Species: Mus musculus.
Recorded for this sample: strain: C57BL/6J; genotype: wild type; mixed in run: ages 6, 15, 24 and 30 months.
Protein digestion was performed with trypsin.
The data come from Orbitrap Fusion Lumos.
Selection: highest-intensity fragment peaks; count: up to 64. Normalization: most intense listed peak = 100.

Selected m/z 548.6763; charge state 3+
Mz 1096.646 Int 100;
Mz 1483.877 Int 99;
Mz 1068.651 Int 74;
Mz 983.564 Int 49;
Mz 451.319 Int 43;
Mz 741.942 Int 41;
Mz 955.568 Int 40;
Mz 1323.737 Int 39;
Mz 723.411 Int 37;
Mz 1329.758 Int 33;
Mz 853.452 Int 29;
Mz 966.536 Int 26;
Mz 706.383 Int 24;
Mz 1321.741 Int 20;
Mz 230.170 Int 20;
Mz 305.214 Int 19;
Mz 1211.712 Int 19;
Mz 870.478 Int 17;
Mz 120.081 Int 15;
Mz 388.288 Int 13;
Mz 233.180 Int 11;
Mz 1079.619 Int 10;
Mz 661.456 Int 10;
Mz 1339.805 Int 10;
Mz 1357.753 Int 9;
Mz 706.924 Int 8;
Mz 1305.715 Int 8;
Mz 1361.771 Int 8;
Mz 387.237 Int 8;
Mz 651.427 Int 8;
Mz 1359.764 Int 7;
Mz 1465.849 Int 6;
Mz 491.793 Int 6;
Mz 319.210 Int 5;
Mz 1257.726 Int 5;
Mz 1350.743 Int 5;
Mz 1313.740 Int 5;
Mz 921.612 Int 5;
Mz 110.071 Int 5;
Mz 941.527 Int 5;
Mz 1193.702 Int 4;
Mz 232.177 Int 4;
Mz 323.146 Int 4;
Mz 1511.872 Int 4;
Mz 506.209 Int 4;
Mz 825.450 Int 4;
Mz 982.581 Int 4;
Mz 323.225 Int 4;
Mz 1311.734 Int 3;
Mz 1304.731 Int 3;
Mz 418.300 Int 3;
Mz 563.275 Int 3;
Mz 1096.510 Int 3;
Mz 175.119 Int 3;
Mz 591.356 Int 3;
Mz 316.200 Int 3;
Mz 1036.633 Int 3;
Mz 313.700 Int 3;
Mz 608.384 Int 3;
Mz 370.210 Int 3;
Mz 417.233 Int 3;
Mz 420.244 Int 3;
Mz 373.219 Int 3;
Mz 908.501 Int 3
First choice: (+304.21)-FRDFLLPK(+304.21)
Reliability: near certain
Mods: a TMTpro tag on the N-terminus and a TMTpro tag on K8
Chemical formula: C67[13C]14H128N14[15N]4O17
Calculated monoisotopic mass: 1643.0056 Da
Share of listed intensity explained: 52%
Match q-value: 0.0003
Measured neutral mass: 1643.007 Da
Stretches of unproven order: F1-R2
Explained peaks: b6 1096.65, a6 1068.65, b5 983.56, y1 451.32, a5 955.57, b3 723.41, b4-NH3 853.45, b5-NH3 966.54, b3-NH3 706.38, intact tag 305.21, b4 870.48, Imm-F 120.08, b6-NH3 1079.62, y3 661.46, y5 921.61, b7 1193.70, b2-NH3 591.36, y6 1036.63, b2 608.38